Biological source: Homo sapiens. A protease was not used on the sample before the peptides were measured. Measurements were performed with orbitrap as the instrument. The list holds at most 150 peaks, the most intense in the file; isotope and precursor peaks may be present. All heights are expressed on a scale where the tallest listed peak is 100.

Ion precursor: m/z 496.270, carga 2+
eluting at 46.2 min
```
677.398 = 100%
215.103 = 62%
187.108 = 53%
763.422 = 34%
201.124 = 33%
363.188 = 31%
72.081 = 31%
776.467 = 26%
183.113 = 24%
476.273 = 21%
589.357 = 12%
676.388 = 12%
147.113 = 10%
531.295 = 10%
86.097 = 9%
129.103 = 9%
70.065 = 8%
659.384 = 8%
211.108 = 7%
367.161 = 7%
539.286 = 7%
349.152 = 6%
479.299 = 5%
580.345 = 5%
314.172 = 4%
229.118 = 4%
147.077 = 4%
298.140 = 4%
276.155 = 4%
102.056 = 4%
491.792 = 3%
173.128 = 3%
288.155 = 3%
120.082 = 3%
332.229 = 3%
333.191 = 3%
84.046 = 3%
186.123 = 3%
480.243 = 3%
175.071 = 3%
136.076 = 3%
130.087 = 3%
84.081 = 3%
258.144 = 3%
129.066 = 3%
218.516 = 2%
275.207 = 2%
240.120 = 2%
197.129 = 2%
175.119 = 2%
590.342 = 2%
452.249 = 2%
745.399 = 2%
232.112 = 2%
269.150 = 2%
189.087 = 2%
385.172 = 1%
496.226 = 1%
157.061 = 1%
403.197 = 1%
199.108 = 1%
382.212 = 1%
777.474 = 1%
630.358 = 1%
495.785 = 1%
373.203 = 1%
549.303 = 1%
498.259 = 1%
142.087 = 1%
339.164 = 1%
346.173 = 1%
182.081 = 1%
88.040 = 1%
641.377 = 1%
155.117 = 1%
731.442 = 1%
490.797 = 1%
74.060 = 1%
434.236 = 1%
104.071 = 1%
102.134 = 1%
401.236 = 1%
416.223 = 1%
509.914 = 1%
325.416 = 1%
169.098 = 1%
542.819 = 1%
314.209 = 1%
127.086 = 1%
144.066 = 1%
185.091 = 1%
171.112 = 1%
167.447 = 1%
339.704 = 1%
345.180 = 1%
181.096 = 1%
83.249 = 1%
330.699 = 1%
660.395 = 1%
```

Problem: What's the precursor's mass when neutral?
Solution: 990.525 Da, obtained as 2 × (m/z − 1.00728).

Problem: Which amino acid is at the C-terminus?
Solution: Lysine, i.e. K.

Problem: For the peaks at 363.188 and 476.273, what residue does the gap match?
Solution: Observed difference: 113.085. Matching residue: leucine or isoleucine (L/I). Residue mass: 113.084.

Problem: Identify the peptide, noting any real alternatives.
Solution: EVSSLISEK
Est. probability: 99%

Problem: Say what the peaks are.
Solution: 147.113 y1, 276.155 y2, 363.188 y3, 476.273 y4, 589.357 y5, 676.388 y6, 763.422 y7, 382.212 y7^2, 229.118 b2, 129.103 y1-H2O, 130.087 y1-NH3, 258.144 y2-H2O, 345.180 y3-H2O, 211.108 b2-H2O, 298.140 b3-H2O, 385.172 b4-H2O, 498.259 b5-H2O, 102.056 a1, 201.124 a2, 288.155 a3, 314.209 int SLI, 72.081 imm(V), 84.046 imm(E-H2O), 84.081 imm(K-NH3), 86.097 imm(L/I)

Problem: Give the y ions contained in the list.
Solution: y1, y2, y3, y4, y5, y6 and y7.

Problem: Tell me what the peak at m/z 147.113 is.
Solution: That's y1 at m/z 147.113, in other words the last residue (K), charge 1+.

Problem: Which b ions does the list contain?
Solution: b2.

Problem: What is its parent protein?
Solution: Protein fem-1 homolog C (FEM1C, Q96JP0), residues 30 to 38.